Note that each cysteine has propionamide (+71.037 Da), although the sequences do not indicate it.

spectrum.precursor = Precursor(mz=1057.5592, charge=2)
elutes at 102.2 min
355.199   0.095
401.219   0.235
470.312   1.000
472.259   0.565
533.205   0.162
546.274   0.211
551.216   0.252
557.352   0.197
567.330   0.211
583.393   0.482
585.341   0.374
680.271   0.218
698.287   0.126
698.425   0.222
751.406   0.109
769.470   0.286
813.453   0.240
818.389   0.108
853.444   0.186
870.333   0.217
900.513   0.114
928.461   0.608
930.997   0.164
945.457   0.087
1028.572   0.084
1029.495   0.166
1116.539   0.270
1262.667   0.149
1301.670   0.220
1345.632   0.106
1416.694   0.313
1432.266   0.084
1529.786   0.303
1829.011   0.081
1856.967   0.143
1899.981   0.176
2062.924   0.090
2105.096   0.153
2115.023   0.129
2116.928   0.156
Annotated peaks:
401.219  b3
470.312  y4
472.259  b4
567.330  b5-H2O
583.393  y5
585.341  b5
698.425  b6
769.470  y6
813.453  b7
900.513  y7
1028.572  y8
1301.670  y11
1416.694  y12
1529.786  y13
1899.981  y16
Candidate sequences:
  TLWAILDGTDQMWLPVVR: almost certain, 99%
Modified residues: none
Molecular formula: C98H152N24O26S
Explained intensity: 53%
Cleavages seen: 11 of 17
From protein: Phosphoglycerate mutase 2 (PGAM2, P15259)
Position in protein: 66-83
Species: Homo sapiens
Neutral mass: 2113.104 Da
Order taken from the database: T1-L2, G8-D10, P15-R18

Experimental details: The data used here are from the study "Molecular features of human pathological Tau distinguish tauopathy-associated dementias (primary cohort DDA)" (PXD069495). Taxon: Homo sapiens. Conditions of this sample: material: cerebral cortex; clinical group: Alzheimer disease; extract: sarkosyl-insoluble fraction. The protease here was trypsin. The spectra were recorded on timsTOF Pro.